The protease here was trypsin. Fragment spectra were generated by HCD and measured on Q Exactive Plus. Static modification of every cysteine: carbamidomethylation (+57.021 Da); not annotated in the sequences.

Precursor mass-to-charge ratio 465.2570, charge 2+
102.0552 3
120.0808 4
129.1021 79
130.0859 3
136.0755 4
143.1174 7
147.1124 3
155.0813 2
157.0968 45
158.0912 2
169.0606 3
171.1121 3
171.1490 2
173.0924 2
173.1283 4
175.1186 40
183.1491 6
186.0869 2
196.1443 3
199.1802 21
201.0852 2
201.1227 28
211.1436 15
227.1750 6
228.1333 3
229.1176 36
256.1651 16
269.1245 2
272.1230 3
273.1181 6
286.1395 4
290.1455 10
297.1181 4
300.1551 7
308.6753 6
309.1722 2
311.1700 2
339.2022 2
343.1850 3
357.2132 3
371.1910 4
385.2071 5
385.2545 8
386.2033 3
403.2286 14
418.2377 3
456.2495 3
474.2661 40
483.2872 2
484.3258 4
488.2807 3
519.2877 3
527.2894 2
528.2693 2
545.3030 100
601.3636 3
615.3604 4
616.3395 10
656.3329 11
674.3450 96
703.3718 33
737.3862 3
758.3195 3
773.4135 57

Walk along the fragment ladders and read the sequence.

At charge 2+, a precursor m/z of 465.2570 gives a neutral mass of 928.499 Da.

y series, C-terminal residue first, counted from water plus a proton (19.018):
y1 175.1186: +156.1008 = R
y2 290.1455: +115.0269 = D
y3 403.2286: +113.0831 = L/I
y4 474.2661: +71.0375 = A
y5 545.3030: +71.0369 = A
y6 674.3450: +129.0420 = E
y7 773.4135: +99.0685 = V
Spacing between the final y ion and MH+: 156.09 = perhaps R, or G + V (order unknown)

b ladder, starting at 1.007 for a proton, read from the N-terminus:
b? 157.0968: +156.0895 = perhaps R, or G + V (order unknown)
b? 256.1651: +99.0683 = V
b? 385.2071: +129.0420 = E

Sequence with mass gaps: [gap 156.0895]VEAALDR. L = Leu or Ile.

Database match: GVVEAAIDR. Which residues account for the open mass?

GV weighs 156.090, for the gap of 156.0895.
Total: 928.498 Da calculated, 928.499 Da from the precursor.

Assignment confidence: very high
Fragment annotation: 175.1186 [y1] | 290.1455 [y2] | 403.2286 [y3] | 474.2661 [y4] | 545.3030 [y5] | 674.3450 [y6] | 773.4135 [y7] | 157.0968 [b2] | 256.1651 [b3] | 385.2071 [b4] | 158.0912 [y1-NH3] | 273.1181 [y2-NH3] | 386.2033 [y3-NH3] | 656.3329 [y6-H2O] | 737.3862 [b8-H2O] | 129.1021 [a2] | 357.2132 [a4] | 173.0924 [int EA-CO] | 201.0852 [int EA] | 201.1227 [int VE-CO] | 229.1176 [int VE] | 272.1230 [int EAA] | 300.1551 [int VEA] | 371.1910 [int VEAA] | 102.0552 [E immonium]